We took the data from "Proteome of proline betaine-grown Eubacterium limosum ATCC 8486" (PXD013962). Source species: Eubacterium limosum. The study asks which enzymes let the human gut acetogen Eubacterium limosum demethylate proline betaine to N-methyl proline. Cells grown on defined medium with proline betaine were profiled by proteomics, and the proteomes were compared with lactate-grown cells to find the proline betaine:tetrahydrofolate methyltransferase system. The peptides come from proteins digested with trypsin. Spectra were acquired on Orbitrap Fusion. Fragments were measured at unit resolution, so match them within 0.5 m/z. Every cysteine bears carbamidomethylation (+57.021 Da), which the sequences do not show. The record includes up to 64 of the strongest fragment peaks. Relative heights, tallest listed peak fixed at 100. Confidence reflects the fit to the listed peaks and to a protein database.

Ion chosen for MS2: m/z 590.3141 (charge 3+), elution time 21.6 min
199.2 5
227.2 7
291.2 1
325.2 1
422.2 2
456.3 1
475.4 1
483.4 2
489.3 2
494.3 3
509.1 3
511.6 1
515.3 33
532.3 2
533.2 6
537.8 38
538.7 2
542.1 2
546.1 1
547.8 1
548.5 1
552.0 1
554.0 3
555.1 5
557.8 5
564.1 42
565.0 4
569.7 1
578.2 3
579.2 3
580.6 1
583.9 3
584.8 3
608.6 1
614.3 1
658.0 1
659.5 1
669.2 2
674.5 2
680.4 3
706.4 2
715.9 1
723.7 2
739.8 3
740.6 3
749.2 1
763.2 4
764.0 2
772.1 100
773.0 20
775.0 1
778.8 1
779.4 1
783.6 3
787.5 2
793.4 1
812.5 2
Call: LIPKPAEEGQQGVMSGK
Reliability: 0.99
Precursor mass error: +0.9 ppm
Bonds covered: 4 of 16
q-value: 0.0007
From protein: Peptidase S8/S53 domain-containing protein (B2M23_13750, A0AAC9QW08)
Location: 583-599
Taxon: Eubacterium limosum
Explained peaks: 199.2 [a2], 227.2 [b2], 515.3 [y15^3], 578.2 [y6], 674.5 [b13^2], 772.1 [y15^2], 783.6 [b15^2]